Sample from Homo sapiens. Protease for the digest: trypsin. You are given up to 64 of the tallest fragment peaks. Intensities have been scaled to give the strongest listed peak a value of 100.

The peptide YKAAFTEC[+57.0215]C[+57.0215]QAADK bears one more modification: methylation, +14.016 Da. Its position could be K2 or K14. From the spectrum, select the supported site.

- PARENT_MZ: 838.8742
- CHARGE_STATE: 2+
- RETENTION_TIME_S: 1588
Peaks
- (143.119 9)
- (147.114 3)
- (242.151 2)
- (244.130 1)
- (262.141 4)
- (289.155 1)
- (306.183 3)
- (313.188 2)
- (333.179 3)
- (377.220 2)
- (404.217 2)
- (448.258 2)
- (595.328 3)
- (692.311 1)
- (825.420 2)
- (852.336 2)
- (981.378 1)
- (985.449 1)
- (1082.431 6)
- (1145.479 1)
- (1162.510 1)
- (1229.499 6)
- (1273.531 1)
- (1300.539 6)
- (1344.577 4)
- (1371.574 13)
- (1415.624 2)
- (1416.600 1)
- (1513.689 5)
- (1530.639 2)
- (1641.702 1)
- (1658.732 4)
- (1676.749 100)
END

A fit to y9 at 1082.431, y10 at 1229.499 and y12 at 1371.574 is obtained with K2 and not with K14. The answer is K2, corresponding to YK[+14.0157]AAFTEC[+57.0215]C[+57.0215]QAADK.

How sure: fairly confident
Fragment ions: {"p": 1676.749, "y12": 1371.574, "y10": 1229.499, "y9": 1082.431, "y11": 1300.539, "y13": 1513.689, "b11": 1344.577, "y2": 262.141, "y3": 333.179, "b5": 595.328, "b2": 306.183, "y1": 147.114, "b3": 377.220, "b4": 448.258, "y7": 852.336, "b13": 1530.639, "y4": 404.217, "b7": 825.420, "b12": 1415.624, "b2-17": 289.155, "y8": 981.378, "y6": 692.311, "b8": 985.449, "b10": 1273.531, "y2-18": 244.130, "b9": 1145.479}